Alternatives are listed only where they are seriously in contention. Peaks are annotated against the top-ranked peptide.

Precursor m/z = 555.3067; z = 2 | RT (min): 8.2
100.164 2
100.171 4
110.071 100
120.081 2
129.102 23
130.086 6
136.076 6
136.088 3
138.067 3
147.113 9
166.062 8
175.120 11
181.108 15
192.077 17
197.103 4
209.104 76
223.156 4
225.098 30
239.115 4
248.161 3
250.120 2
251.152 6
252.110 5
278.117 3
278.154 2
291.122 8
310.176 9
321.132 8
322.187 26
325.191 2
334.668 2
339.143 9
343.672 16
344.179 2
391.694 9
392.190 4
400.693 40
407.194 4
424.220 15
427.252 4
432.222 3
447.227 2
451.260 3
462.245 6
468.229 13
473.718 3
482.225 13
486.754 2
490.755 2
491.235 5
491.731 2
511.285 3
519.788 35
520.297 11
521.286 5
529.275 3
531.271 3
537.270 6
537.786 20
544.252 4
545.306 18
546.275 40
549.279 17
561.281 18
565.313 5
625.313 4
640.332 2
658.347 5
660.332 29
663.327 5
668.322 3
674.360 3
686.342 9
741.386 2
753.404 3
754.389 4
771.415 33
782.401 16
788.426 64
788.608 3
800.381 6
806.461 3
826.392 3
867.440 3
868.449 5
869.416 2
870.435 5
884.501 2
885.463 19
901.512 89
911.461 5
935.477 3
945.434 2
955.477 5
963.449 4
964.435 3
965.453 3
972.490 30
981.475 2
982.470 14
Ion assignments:
  110.07 Imm-H
  175.12 y_1
  181.11 a_2
  209.10 b_2
  223.16 internal-HL-CO
  251.15 internal-HL
  322.19 b_3
  432.22 y_3
  451.26 y_7^2
  519.79 y_8^2
  545.31 y_4
  565.31 b_5
  660.33 y_5
  788.43 y_6
  806.46 b_7
  901.51 y_7
Shortlist:
1) AHLKDIQER (near certain, 99%)
Monoisotopic mass: 1108.5989 Da
Mass error: -0.1 ppm
Cleavages seen: 8 of 8
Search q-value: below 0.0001
Protein: Zinc-dependent metalloprotease (Celly_0681, F0RBB3)
Organism: Cellulophaga lytica
Order taken from the database: none
Likely interfering peptide: HSNPLHNYK/2 at m/z 555.28, with y_1 147.11, b_2 225.10, y_2 310.18, b_3 339.14, y_3 424.22, b_5 549.28, y_4 561.28, y_5 674.36, b_6 686.34, y_6 771.42, b_7 800.38, y_7 885.46, b_8 963.45, y_8 972.49

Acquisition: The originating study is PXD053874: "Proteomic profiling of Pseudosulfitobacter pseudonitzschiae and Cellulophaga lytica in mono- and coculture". Species listed for the study: Cellulophaga lytica and Pseudosulfitobacter pseudonitzschiae. The sample: material: cells from agar colonies; medium: RMAR agar (1.2% agar). The protease here was trypsin. Fragmentation was carried out by HCD, with Orbitrap Exploris 480 as the instrument.